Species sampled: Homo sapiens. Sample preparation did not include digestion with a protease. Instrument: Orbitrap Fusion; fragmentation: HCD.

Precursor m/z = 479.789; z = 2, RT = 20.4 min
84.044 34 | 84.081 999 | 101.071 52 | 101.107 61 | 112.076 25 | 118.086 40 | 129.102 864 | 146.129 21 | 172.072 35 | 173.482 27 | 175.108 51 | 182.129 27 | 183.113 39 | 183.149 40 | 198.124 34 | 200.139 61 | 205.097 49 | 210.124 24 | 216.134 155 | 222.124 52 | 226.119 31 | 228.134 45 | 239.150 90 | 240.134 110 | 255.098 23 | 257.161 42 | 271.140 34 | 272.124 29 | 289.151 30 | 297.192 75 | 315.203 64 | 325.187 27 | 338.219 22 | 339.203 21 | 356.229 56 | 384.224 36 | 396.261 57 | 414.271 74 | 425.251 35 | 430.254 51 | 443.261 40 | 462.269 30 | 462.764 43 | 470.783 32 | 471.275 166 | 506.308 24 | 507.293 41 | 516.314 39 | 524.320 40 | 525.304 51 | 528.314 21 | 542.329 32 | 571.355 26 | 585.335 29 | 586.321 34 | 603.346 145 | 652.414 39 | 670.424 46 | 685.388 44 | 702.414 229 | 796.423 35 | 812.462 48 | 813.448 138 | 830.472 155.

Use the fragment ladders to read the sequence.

Precursor: m/z 479.789; charge: 2+; neutral mass: 957.563 Da.

Series: y; read from: C-terminus; start: water plus a proton (19.018):
y1 118.086: +99.068 = V
y2 175.108: +57.022 = G
y3 289.151: +114.043 = N
y5 516.314: +227.163 = possibly K + V
y6 603.346: +87.032 = S
y7 702.414: +99.068 = V
y8 830.472: +128.058 = Q
Step from the last y ion to MH+: 128.10 = K

Reading the b ions from the N-terminus, with a proton (1.007) as the start:
b2 257.161: +256.154 = possibly K + Q
b3 356.229: +99.068 = V
b4 443.261: +87.032 = S
b5 571.355: +128.094 = K
b6 670.424: +99.069 = V
Delta mass, final b ion to full peptide (MH+ minus water): 270.14 = possibly N + R

The peptide KQVSKVNGV is the match, with a theoretical mass of 957.561 Da.

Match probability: 0.99
Peak labels: 84.04 (Imm-Q-NH3), 84.08 (Imm-K-NH3), 101.07 (Imm-Q), 101.11 (a1), 118.09 (y1), 175.11 (y2), 239.15 (b2-H2O), 240.13 (b2-NH3), 257.16 (b2), 271.14 (y3-H2O), 272.12 (y3-NH3), 289.15 (y3), 297.19 (internal VSK-H2O), 315.20 (internal VSK), 338.22 (b3-H2O), 339.20 (b3-NH3), 356.23 (b3), 384.22 (b7-NH3++), 414.27 (internal VSKV), 425.25 (b4-H2O), 443.26 (b4), 470.78 (precursor-H2O++), 471.28 (precursor-NH3++), 516.31 (y5), 571.36 (b5), 585.34 (y6-H2O), 586.32 (y6-NH3), 603.35 (y6), 652.41 (b6-H2O), 670.42 (b6), 685.39 (y7-NH3), 702.41 (y7), 812.46 (y8-H2O), 813.45 (y8-NH3), 830.47 (y8)